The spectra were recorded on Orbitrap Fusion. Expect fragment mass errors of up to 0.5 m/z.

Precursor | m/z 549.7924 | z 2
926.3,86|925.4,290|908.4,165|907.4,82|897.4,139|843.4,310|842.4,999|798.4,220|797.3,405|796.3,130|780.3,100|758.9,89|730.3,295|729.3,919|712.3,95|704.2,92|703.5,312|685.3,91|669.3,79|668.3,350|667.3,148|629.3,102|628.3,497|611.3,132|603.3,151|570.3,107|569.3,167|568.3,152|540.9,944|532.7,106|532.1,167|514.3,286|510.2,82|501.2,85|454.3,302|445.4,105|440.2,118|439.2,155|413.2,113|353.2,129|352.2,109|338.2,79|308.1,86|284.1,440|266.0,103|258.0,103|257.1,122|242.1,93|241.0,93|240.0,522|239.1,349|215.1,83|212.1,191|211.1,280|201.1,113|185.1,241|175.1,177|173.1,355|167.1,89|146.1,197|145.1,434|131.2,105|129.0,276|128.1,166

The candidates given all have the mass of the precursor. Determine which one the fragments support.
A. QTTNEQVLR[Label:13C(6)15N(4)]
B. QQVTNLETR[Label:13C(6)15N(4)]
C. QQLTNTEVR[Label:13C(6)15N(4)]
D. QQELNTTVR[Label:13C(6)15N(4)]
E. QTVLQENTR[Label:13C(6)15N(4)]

Selected: C, QQLTNTEVR[Label:13C(6)15N(4)]. A count of matched b and y ions gives 2 for A, 3 for B, 9 for C, 4 for D and 2 for E.

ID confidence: 0.99
Peak labels: 167.1 y1-H2O+ | 185.1 y1+ | 239.1 b2-H2O+ | 240.0 b2-NH3+ | 257.1 b2+ | 284.1 y2+ | 352.2 b3-H2O+ | 353.2 b3-NH3+ | 413.2 y3+ | 514.3 y4+ | 540.9 precursor-H2O++ | 568.3 b5-NH3+ | 611.3 y5-NH3+ | 628.3 y5+ | 629.3 y5+ isotope | 668.3 b6-H2O+ | 712.3 y6-NH3+ | 729.3 y6+ | 730.3 y6+ isotope | 797.3 b7-H2O+ | 798.4 b7-H2O+ isotope | 842.4 y7+ | 843.4 y7+ isotope | 897.4 b8-NH3+